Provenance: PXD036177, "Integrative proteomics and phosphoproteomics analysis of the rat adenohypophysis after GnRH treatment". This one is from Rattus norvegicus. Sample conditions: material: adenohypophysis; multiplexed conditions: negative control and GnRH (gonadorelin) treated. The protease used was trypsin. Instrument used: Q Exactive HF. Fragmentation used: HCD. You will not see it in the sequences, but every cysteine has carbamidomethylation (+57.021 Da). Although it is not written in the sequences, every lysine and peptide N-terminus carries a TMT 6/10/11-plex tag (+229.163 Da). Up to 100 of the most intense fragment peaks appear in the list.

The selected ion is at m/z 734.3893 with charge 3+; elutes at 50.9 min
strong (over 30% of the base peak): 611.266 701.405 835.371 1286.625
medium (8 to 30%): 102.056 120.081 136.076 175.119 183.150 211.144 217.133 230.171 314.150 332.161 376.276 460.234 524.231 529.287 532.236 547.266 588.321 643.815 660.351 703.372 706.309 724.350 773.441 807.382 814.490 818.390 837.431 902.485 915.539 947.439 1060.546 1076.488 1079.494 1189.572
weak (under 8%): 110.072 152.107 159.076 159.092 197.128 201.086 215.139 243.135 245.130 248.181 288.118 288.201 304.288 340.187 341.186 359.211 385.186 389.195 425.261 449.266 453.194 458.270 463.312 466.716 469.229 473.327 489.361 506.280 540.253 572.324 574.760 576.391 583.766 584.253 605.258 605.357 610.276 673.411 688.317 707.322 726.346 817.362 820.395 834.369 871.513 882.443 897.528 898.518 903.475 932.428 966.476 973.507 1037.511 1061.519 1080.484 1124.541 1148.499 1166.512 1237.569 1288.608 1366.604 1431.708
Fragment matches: 701.405 b5 | 1286.625 y10 | 814.490 b6 | 588.321 b4 | 120.081 imm F | 915.539 b7 | 1076.488 y8 | 175.119 y1 | 230.171 whole tag | 703.372 y5 | 643.815 y10++ | 947.439 y7 | 102.056 imm E | 1189.572 y9 | 818.390 y6 | 897.528 b7-H2O | 673.411 a5 | 110.072 imm H | 425.261 y3 | 572.324 y4 | 359.211 b1 | 288.201 y2 | 340.187 internal PLE | 469.229 internal PLEE | 584.253 internal PLEED
Putative peptide: EATGLLTPLEEDMFHLR
Reliability: 99%
Mods: only the fixed ones
Chemical formula: C95[13C]4H158N23[15N]O30S
Matched intensity: 34%
Observed mass: 2200.146 Da
Likely co-fragmented peptide: MEDTEPFSAELLSAMM(+15.99)R/3 at m/z 735.02, with 453.194 y3 | 524.231 y4 | 611.266 y5 | 724.350 y6 | 835.371 b5 | 837.431 y7 | 932.428 b6 | 966.476 y8 | 1037.511 y9 | 1079.494 b7 | 1124.541 y10 | 1237.569 b9 | 1366.604 b10